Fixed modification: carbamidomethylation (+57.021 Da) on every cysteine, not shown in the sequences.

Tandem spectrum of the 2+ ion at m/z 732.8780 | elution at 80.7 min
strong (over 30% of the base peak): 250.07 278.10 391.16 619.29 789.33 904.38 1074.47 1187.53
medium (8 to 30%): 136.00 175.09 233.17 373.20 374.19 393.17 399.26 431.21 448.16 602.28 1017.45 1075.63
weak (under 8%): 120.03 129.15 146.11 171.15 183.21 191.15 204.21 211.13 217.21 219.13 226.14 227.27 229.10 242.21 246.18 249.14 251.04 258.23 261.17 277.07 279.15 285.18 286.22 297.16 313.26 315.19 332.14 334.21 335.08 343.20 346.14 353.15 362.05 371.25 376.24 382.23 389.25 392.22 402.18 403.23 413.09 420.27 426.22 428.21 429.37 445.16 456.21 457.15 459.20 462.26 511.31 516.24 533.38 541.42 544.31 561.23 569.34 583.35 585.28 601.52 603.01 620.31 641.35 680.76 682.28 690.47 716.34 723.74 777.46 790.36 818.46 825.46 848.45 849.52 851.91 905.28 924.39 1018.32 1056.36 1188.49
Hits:
* NYLGIDGIPEFAR, 99%
Modifications: none
Chemical formula: C67H101N17O20
Error: +0.4 ppm
Cleavages seen: 9 of 12
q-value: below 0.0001
Observed mass: 1463.741 Da
Peak labels: 175.09 [y1], 246.18 [y2], 393.17 [y3], 619.29 [y5], 789.33 [y7], 904.38 [y8], 1017.45 [y9], 1074.47 [y10], 1187.53 [y11], 278.10 [b2], 391.16 [b3], 448.16 [b4], 561.23 [b5], 229.10 [y2-17], 602.28 [y5-17], 373.20 [b3-18], 431.21 [b4-17], 544.31 [b5-17], 716.34 [b7-17], 250.07 [a2], 120.03 [imm(F)], 136.00 [imm(Y)], 392.22 [b3 13C], 620.31 [y5 13C], 790.36 [y7 13C], 905.28 [y8 13C], 1018.32 [y9 13C], 1075.63 [y10 13C], 1188.49 [y11 13C]

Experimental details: The analysed material came from Salmonella phage SPN3US. Conditions of this sample: material: cells; medium: M9CA medium with glucose. Protease used: trypsin. MS instrument: Orbitrap Fusion Lumos. MS2 resolution: low (0.5 m/z tolerance).